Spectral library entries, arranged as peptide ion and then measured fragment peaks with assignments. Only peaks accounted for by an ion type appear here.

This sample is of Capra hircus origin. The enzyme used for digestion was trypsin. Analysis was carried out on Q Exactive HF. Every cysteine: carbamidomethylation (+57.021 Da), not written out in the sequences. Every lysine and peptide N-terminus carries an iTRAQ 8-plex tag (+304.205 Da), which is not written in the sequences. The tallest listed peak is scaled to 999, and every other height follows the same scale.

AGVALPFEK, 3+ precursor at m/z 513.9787
102.055	154	immonium E
305.208	351	tag ion
376.246	175	b1
433.266	625	b2
451.314	999	y1
504.338	253	a3
532.335	844	b3
580.357	215	y2
603.373	729	b4
716.454	111	b5
727.420	189	y3
824.477	95	y4
How sure: 99%

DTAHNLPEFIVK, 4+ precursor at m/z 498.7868
110.071	255	immonium H
199.108	74	int. PE-28
211.145	21	int. LP
227.103	188	int. PE
275.695	24	y2^2
365.193	358	b4^2
374.171	102	int. PEF
413.212	32	b5-18^2
420.236	82	b1
422.215	999	b5^2
451.314	495	y1
469.749	20	b6-18^2
470.247	42	b6-17^2
478.757	424	b6^2
521.280	36	b2
527.285	41	b7^2
550.383	238	y2
574.308	24	b3-18
583.293	24	b8-17^2
591.808	96	b8^2
592.318	262	b3
663.458	21	y3
701.386	45	a4
729.378	79	b4
815.431	21	a5
843.422	202	b5
928.508	27	a6
956.508	138	b6
How sure: 99%

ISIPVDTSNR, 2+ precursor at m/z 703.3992
112.087	102	immonium R-17
158.093	109	y1-17
169.133	109	int. PV-28
175.119	398	y1
197.129	68	int. PV
201.123	47	int. SI
272.135	133	y2-17
312.155	211	int. PVD
359.169	54	y3-17
376.194	54	y3
413.206	76	int. PVDT
418.293	466	b1
459.234	58	y4-18
460.215	77	y4-17
477.242	999	y4
487.314	333	b2-18
500.233	42	int. PVDTS
505.325	356	b2
575.241	59	y5-17
590.415	58	a3
592.269	126	y5
600.400	129	b3-18
614.276	41	int. PVDTSN
618.410	119	b3
691.337	56	y6
771.365	184	y7-17
788.390	767	y7
901.474	159	y8
929.556	41	b6
988.507	702	y9
How sure: 99%